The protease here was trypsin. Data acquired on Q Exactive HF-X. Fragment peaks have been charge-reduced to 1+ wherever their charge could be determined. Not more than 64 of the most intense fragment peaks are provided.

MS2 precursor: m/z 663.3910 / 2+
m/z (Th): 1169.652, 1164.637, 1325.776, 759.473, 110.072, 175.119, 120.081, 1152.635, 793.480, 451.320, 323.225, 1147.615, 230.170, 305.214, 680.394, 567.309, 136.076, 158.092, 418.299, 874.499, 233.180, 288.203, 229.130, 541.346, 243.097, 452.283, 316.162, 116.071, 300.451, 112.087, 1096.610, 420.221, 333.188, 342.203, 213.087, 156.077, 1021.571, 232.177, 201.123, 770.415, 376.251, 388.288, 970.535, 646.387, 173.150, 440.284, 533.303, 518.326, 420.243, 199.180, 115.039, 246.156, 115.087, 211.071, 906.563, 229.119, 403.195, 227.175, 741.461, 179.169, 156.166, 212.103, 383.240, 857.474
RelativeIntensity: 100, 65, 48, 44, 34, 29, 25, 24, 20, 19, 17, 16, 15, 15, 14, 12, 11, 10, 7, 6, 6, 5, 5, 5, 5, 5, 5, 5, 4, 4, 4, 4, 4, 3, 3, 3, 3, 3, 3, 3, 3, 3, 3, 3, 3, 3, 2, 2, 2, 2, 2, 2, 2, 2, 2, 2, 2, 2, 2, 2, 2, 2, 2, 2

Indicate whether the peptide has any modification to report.
Yes, as follows: a TMTpro tag on the N-terminus.

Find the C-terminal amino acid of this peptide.
Arginine [R].

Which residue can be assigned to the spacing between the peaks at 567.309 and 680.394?
The separation is 113.085, consistent with leucine or isoleucine (L/I) at residue mass 113.084.

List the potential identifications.
[TMTpro]-FDLLISSAR
Confidence: 99%
Next best: none

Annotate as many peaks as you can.
- R-NH3 immonium, 112.09
- F immonium, 120.08
- y1-NH3, 158.09
- y1, 175.12
- y2-NH3, 229.13
- y2, 246.16
- tag ion, 305.21
- y3-NH3, 316.16
- y3, 333.19
- internal DLL, 342.20
- y4-NH3, 403.20
- y4, 420.22
- b1, 452.28
- y5, 533.30
- b2, 567.31
- y6, 646.39
- b3, 680.39
- y7-H2O, 741.46
- y7, 759.47
- b4, 793.48
- y8-NH3, 857.47
- y8, 874.50
- b5, 906.56
- precursor, 1325.78

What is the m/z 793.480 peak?
That's b4 at m/z 793.480, in other words the first 4 residues (FDLL), charge 1+.

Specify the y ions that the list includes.
y1, y2, y3, y4, y5, y6, y7 and y8.